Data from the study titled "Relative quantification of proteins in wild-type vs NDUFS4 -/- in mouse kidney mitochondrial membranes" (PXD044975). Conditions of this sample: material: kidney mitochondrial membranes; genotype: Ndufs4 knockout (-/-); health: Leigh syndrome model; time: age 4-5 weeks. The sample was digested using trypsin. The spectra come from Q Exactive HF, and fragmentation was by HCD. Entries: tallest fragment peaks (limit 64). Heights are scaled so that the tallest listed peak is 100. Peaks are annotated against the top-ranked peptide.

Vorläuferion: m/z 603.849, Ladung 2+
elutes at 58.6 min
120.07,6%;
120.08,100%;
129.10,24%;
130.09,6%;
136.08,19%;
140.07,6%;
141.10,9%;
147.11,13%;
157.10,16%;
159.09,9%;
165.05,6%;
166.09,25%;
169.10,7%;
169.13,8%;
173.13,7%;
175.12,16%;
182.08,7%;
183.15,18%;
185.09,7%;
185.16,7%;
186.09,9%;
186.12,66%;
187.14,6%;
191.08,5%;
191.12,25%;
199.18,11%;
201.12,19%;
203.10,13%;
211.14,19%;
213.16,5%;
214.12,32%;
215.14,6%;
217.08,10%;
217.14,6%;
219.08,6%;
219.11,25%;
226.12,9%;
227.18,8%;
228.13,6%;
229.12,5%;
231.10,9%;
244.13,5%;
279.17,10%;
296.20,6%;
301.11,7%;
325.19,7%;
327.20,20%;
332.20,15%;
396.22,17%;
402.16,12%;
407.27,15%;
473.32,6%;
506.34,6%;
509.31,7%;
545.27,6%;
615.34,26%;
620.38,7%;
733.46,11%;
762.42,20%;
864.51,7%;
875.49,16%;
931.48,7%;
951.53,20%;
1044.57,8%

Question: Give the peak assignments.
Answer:
imm(F): 120.08
a2: 129.10
y1-NH3: 130.09
y1: 147.11
b2: 157.10
GVS-H2O internal: 226.12
GVS internal: 244.13
b4-H2O: 325.19
LNV internal: 327.20
y3: 407.27
y4: 506.34
y5: 620.38
y6: 733.46
y7: 864.51
y8: 951.53

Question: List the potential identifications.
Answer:
- VGVSMLNVFLK: almost certain

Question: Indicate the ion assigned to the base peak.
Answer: The ion at m/z 120.08 is imm(F), corresponding to the immonium ion of phenylalanine.

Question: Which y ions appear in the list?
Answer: y1, y3, y4, y5, y6, y7 and y8.